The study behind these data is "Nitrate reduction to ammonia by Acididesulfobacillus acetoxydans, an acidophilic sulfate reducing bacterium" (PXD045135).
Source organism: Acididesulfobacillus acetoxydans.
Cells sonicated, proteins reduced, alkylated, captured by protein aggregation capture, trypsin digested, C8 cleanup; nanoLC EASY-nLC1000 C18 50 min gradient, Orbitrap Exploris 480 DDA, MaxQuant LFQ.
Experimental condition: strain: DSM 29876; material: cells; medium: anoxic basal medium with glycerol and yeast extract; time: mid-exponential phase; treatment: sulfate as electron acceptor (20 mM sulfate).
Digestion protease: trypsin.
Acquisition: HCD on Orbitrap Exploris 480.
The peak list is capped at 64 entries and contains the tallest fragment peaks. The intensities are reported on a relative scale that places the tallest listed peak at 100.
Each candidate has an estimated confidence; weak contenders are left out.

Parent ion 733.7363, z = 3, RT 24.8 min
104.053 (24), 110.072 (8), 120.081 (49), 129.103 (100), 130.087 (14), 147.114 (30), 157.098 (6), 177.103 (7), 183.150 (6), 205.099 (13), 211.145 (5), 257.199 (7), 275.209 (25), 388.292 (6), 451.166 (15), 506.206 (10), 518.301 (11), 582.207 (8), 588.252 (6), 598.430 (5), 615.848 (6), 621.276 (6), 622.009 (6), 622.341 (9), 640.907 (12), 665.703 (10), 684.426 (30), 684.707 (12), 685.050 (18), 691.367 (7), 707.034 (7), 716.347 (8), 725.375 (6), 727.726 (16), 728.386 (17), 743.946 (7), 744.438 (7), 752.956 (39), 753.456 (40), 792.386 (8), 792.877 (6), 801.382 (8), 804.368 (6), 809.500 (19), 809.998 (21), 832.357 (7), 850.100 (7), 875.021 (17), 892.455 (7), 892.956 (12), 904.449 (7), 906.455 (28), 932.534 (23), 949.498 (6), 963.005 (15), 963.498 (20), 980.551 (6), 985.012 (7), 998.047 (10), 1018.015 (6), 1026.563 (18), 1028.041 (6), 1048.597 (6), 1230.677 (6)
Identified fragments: 104.053 = M immonium, 110.072 = H immonium, 120.081 = F immonium, 129.103 = y1-H2O, 130.087 = y1-NH3, 147.114 = y1, 177.103 = a2, 183.150 = int. PL-CO, 205.099 = b2, 211.145 = int. PL, 257.199 = y2-H2O, 275.209 = y2, 388.292 = y3, 451.166 = b4, 582.207 = b5, 598.430 = y5, 640.907 = y11++, 665.703 = y17+++, 684.426 = y12++, 684.707 = y18+++, 727.726 = precursor-H2O+++, 743.946 = y13-H2O++, 744.438 = y13-NH3++, 752.956 = y13++, 753.456 = y13++ iso1, 792.386 = b14-H2O++, 792.877 = b14-NH3++, 801.382 = b14++, 809.500 = y14++, 809.998 = y14++ iso1, 832.357 = b7, 875.021 = y15++, 906.455 = b16++, 932.534 = y16++, 963.005 = b17++, 998.047 = y17++, 1026.563 = y18++
Potential peptides:
1) FGMDMIHSPNRLTTPLIKK | very strong
Precursor error: +7.6 ppm | Backbone bonds with an ion: 12 of 18 | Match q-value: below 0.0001 | From protein: NADH-quinone oxidoreductase subunit G 2 (DEACI_0614, A0A8S0VWC8) | Protein positions: 268-286 | Organism: Acididesulfobacillus acetoxydans | Observed mass: 2198.187 Da